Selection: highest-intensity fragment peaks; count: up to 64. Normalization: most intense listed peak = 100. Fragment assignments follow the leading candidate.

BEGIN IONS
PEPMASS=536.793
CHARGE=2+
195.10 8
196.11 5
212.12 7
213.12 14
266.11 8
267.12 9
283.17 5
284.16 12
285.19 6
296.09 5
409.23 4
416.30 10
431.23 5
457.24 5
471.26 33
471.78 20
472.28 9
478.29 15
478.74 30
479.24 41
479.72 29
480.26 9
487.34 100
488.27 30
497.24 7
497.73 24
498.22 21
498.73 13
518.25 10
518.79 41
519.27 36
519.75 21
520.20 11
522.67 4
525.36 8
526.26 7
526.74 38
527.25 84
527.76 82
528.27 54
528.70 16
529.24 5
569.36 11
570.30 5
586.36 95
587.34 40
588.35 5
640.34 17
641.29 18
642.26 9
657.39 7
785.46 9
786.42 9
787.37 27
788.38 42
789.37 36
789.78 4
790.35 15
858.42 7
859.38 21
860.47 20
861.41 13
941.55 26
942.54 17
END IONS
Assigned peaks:
  213.12 y2-H2O+
  267.12 b3-H2O+
  285.19 b3+
  416.30 y4+
  487.34 y5+
  488.27 y5+ iso1
  527.76 precursor-H2O++
  569.36 b6-NH3+ or y6-NH3+
  586.36 y6+
  587.34 y6+ iso1
  640.34 b7-NH3+
  657.39 b7+
  785.46 b8+
  788.38 y8+
  941.55 b10+
  942.54 b10+ iso1
Ranked matches:
1) VANAMVAQGVL: 95%
PTMs: none
Chemical formula: C46H81N13O14S
Matched intensity: 38%
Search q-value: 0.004
From protein: Glutamate dehydrogenase (Blon_0011, B7GSG9)
Residues: 438-448

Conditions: Organisms in this study: Bifidobacterium longum subsp. infantis and Bifidobacterium longum subsp. infantis ATCC 15697 = JCM 1222 = DSM 20088. Sample conditions: strain: ATCC 15697 (UMA 272); material: cells; medium: modified MRS with L-cysteine 0.03% and N-acetylglucosamine 2%; treatment: 15N-labeled N-acetylglucosamine; time: mid-exponential phase. Proteins were cut into peptides with trypsin. The instrument in this experiment was Orbitrap Fusion. Fragment m/z values are accurate only to about 0.5.